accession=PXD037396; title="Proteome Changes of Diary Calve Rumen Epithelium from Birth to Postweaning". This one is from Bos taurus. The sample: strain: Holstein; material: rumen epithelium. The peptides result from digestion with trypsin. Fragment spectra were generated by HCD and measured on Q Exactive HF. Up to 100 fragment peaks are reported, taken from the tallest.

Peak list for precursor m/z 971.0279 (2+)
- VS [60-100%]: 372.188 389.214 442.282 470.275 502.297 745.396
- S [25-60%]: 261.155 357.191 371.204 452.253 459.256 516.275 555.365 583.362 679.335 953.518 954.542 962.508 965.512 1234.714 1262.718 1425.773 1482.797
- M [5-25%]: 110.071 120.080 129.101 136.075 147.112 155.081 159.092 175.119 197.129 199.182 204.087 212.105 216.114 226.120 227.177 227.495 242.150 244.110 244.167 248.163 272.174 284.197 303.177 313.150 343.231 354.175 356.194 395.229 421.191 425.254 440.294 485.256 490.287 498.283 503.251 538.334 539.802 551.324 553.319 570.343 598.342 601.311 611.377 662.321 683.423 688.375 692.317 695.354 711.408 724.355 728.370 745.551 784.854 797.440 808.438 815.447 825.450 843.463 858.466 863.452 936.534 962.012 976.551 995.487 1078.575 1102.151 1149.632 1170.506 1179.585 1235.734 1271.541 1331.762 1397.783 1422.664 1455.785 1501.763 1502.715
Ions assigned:
y1 +K	147.112
y2 +T	248.163
y4 +PN	459.256
y5 +G	516.275
y6 +Y	679.335
y8 +AI	863.452
y9 +L	976.551
y14	1501.763
b3 +AVL	284.197
b4 +R	440.294
b9	965.512
b10 +L	1078.575
b10^2+	539.802
b11 +A	1149.632
b12 +I	1262.718
b13 +Y	1425.773
b14 +G	1482.797
y1-H2O	129.101
y6-NH3	662.321
a12	1234.714
a13	1397.783
precursor-H2O^2+	962.012
precursor-NH3^2+	962.508
int(PNT)	313.150
imm(Y)	136.075
ID: AVLRPSPEDLAIYGPNTK, 99%
Chemical formula: C87H141N23O27
Calculated mass: 1940.0367 Da
Intensity explained: 26%
Cleavages seen: 10 of 17
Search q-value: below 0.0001
Precursor neutral mass: 1940.041 Da
Residues the ladder does not order: A1-L3, P5-D9, P15-N16